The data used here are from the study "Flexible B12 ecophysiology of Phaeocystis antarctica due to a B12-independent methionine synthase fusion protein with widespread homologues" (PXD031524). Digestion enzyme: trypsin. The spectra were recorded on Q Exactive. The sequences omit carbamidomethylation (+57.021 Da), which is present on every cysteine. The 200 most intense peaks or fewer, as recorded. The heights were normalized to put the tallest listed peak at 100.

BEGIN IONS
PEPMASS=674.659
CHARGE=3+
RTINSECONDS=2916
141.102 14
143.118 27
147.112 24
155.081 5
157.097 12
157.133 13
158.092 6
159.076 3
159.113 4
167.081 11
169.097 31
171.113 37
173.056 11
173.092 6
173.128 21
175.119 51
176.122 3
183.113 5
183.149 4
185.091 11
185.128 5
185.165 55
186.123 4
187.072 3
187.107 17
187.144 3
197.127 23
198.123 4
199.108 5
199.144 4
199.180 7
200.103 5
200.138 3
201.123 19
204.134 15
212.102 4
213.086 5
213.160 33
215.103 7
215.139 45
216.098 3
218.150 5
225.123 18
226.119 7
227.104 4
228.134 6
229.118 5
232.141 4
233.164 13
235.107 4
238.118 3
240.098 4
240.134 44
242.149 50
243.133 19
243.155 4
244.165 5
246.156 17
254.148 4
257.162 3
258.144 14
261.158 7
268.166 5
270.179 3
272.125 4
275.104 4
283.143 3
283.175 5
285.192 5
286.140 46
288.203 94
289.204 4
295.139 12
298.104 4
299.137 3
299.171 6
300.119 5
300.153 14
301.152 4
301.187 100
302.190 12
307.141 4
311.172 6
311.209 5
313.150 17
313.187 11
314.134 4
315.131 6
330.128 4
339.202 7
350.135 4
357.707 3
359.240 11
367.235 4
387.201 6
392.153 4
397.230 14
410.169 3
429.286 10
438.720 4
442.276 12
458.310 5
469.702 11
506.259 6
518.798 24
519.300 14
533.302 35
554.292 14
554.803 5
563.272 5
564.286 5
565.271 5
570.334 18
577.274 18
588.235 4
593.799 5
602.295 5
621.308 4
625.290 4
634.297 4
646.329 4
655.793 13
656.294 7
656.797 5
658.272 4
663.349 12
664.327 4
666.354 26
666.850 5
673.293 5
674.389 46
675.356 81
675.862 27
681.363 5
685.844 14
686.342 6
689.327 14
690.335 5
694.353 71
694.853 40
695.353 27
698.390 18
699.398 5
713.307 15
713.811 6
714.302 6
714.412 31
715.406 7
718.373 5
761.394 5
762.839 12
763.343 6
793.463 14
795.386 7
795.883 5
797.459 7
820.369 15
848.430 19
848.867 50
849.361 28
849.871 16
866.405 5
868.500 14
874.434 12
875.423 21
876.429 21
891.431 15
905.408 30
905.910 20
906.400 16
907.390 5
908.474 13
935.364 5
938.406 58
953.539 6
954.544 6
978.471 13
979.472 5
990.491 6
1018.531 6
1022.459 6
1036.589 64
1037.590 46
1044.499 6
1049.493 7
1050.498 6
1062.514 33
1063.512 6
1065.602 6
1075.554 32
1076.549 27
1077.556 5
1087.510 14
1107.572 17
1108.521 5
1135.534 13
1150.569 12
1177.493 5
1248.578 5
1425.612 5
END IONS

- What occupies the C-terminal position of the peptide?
  Lysine, i.e. K.

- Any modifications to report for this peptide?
  None.

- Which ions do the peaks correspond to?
  147.112 -> y_1, 173.056 -> b_2, 186.123 -> y_2-H2O, 187.107 -> y_2-NH3, 204.134 -> y_2, 228.134 -> internal GGL, 242.149 -> y_5-NH3 2+, 258.144 -> a_3, 283.175 -> y_3-H2O, 286.140 -> b_3, 295.139 -> internal PSQ-H2O, 300.119 -> internal SDP, 301.187 -> y_3, 302.190 -> y_3 iso1, 313.150 -> internal PSQ, 350.135 -> internal FSD, 429.286 -> y_4, 593.799 -> y_12-NH3 2+, 685.844 -> y_14-NH3 2+, 686.342 -> y_14-NH3 2+ iso1, 694.353 -> y_14 2+, 694.853 -> y_14 2+ iso1, 695.353 -> y_14 2+ iso2, 761.394 -> y_7, 795.386 -> y_16 2+, 795.883 -> y_16 2+ iso1, 848.430 -> y_8, 1018.531 -> y_10, 1075.554 -> y_11, 1076.549 -> y_11 iso1, 1077.556 -> y_11 iso2

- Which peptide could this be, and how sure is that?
  GDLFSDPSQGGLSCTAKPGK, confident, 99%

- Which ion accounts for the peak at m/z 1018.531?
  Identity of m/z 1018.531: y_10 - the last 10 residues (GLSCTAKPGK), charge 1+.

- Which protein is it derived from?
  Uncharacterized protein (PANT1444_LOCUS2220, A0A7S0E0C0), residues 102 to 121; number of other genes with the same peptide: 1.